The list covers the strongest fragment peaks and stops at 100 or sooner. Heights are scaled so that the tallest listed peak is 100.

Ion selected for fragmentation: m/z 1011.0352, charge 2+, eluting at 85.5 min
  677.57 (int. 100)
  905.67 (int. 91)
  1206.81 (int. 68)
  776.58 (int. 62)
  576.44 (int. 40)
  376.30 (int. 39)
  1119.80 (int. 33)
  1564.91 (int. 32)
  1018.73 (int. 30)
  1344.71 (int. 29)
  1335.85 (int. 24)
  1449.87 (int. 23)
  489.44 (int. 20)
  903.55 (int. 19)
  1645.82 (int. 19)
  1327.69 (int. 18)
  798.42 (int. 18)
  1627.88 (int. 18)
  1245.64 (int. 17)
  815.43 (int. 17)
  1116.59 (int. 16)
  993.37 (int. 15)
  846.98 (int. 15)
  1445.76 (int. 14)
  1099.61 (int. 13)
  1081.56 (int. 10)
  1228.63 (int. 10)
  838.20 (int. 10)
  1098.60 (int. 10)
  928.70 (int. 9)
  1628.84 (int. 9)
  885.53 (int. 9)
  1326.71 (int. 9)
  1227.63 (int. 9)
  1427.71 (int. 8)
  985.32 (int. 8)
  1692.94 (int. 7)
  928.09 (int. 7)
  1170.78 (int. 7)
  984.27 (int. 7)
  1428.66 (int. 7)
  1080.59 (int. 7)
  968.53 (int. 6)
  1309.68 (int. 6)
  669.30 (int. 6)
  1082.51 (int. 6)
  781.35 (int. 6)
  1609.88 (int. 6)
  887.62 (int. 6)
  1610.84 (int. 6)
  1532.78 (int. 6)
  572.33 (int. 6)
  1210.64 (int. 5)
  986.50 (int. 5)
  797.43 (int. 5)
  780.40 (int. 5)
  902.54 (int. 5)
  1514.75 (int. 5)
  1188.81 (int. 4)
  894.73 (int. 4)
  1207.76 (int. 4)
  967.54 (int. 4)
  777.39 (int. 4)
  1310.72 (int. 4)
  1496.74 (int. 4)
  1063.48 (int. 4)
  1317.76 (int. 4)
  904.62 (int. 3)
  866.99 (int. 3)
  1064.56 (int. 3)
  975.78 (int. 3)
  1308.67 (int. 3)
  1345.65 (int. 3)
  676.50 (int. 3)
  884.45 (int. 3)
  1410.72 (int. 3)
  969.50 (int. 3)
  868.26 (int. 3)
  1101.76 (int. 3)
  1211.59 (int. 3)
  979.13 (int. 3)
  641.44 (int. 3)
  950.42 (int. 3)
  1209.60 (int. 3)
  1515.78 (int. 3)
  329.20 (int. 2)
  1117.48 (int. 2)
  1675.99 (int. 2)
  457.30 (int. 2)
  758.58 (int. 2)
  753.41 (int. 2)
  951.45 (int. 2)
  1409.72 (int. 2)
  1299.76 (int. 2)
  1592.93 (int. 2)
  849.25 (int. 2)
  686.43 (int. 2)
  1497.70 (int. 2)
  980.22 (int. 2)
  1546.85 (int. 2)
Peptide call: TNIQDNESTLEVTSLK(+229.16)
Probability: 99%
Modifications: a TMT 6/10/11-plex tag on K16; Calculated mass: 2020.0527 Da; Mass error: +1.5 ppm; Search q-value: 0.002; Species: Homo sapiens; Observed mass: 2020.056 Da
Fragment annotation: 329.20 is b(3); 376.30 is y(1); 457.30 is b(4); 489.44 is y(2); 572.33 is b(5); 576.44 is y(3); 669.30 is b(6)-17; 677.57 is y(4); 686.43 is b(6); 758.58 is y(5)-18; 776.58 is y(5); 777.39 is y(5) isotope; 797.43 is b(7)-18; 798.42 is b(7)-17; 815.43 is b(7); 838.20 is y(13)-18^2+; 846.98 is y(13)^2+; 884.45 is b(8)-18; 885.53 is b(8)-17; 887.62 is y(6)-18; 902.54 is b(8); 903.55 is y(14)^2+; 905.67 is y(6); 1018.73 is y(7); 1098.60 is b(10)-18; 1099.61 is b(10)-17; 1101.76 is y(8)-18; 1116.59 is b(10); 1117.48 is b(10) isotope; 1119.80 is y(8); 1188.81 is y(9)-18; 1206.81 is y(9); 1207.76 is y(9) isotope; 1227.63 is b(11)-18; 1228.63 is b(11)-17; 1245.64 is b(11); 1317.76 is y(10)-18; 1326.71 is b(12)-18; 1327.69 is b(12)-17; 1335.85 is y(10); 1344.71 is b(12); 1345.65 is b(12) isotope; 1427.71 is b(13)-18; 1445.76 is b(13); 1449.87 is y(11); 1514.75 is b(14)-18; 1532.78 is b(14); 1546.85 is y(12)-18; 1564.91 is y(12); 1627.88 is b(15)-18; 1645.82 is b(15); 1675.99 is y(13)-17; 1692.94 is y(13)

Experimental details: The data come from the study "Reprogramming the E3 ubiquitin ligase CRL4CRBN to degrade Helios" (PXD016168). Sample source (organism): Homo sapiens. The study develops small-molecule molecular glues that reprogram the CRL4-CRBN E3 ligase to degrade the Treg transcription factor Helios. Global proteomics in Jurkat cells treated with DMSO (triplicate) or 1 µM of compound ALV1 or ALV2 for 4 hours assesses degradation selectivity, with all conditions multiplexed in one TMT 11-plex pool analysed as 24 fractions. Experimental condition: run type: fraction series; strain: Jurkat; material: cells; health: T-cell acute lymphoblastic leukemia cell line; time: 4 hours; tmt channels: vehicle (DMSO) x3, ALV1 1 µM, ALV2 1 µM; fraction: 10. The digest was prepared with trypsin. Tandem mass spectra were obtained on Orbitrap Fusion Lumos by means of CID fragmentation. The fragment scans are low resolution (about ±0.5 m/z).